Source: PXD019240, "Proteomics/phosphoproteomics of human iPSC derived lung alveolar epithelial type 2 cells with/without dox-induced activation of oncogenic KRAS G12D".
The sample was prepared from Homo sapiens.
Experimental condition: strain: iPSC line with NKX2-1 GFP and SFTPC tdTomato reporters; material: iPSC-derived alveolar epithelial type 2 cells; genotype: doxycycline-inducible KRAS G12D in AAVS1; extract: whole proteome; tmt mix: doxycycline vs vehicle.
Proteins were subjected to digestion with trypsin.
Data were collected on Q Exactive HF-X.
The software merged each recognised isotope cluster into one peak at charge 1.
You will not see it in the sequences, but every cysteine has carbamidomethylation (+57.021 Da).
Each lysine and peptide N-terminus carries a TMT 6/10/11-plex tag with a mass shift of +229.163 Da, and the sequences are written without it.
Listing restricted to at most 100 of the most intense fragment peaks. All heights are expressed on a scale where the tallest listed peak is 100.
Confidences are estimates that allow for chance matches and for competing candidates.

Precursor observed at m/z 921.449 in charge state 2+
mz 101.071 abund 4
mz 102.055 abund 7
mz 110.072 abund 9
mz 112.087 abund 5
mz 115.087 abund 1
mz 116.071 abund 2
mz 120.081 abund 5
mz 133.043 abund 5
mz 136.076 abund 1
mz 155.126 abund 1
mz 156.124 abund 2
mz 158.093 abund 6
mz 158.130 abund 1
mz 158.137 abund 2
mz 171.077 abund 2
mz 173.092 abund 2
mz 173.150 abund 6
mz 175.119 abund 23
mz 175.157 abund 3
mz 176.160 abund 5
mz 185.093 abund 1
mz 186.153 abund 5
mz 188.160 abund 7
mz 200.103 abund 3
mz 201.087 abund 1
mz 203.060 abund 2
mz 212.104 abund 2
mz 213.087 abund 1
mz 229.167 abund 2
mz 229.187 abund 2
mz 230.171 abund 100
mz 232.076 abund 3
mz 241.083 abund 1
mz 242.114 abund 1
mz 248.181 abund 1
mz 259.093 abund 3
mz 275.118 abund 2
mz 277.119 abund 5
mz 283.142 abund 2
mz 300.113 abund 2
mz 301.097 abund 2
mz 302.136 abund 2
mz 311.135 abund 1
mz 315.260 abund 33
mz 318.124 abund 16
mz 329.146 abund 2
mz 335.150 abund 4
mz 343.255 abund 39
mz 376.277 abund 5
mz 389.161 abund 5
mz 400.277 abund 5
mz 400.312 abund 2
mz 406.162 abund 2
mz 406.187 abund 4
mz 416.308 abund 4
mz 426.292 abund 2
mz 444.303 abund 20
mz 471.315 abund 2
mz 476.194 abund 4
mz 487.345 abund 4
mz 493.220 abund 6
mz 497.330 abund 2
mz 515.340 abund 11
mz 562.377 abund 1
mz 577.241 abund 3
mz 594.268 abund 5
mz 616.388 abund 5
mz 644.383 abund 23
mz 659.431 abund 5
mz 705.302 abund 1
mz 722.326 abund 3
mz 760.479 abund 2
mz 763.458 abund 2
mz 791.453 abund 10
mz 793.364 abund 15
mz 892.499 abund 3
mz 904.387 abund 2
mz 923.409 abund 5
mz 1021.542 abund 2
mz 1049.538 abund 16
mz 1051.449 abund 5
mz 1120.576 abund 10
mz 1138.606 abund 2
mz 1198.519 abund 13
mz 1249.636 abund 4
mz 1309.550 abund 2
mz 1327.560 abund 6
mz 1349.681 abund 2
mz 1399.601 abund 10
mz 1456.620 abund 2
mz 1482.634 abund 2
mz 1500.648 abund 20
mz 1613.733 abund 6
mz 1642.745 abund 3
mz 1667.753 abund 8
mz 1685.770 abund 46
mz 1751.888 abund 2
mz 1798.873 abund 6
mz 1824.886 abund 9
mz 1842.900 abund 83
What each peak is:
175.119: y1 +R
335.150: y2 +C
406.187: y3 +A
493.220: y4 +S
594.268: y5 +T
722.326: y6 +Q
793.364: y7 +A
1051.449: y9 +EE
1198.519: y10 +F
1327.560: y11 +E
343.255: b1 +L
444.303: b2 +T
515.340: b3 +A
644.383: b4 +E
791.453: b5 +F
1049.538: b7 +EE
1120.576: b8 +A
1349.681: b10 +QT
158.093: y1-NH3
318.124: y2-NH3
389.161: y3-NH3
476.194: y4-NH3
577.241: y5-NH3
705.302: y6-NH3
1309.550: y11-H2O
1482.634: y13-NH3
426.292: b2-H2O
497.330: b3-H2O
315.260: a1
416.308: a2
487.345: a3
616.388: a4
763.458: a5
1021.542: a7
173.092: int(TA)
200.103: int(AQ)
201.087: int(AE)
232.076: int(AC)
241.083: int(EE-H2O)
259.093: int(EE)
277.119: int(EF)
302.136: int(TAE)
311.135: int(EAQ-H2O)
329.146: int(EAQ)
406.162: int(EFE)
101.071: imm Q
102.055: imm E
112.087: imm R-NH3
120.081: imm F
133.043: imm C(cam)
230.171: tag ion
Top hit: LTAEFEEAQTSACR
Posterior probability: 99%
Formula: C74[13C]4H125N20[15N]O28S
Monoisotopic mass: 1840.8828 Da
Source protein: Ribosome-binding protein 1 (RRBP1, Q9P2E9)
Residues: 1311-1324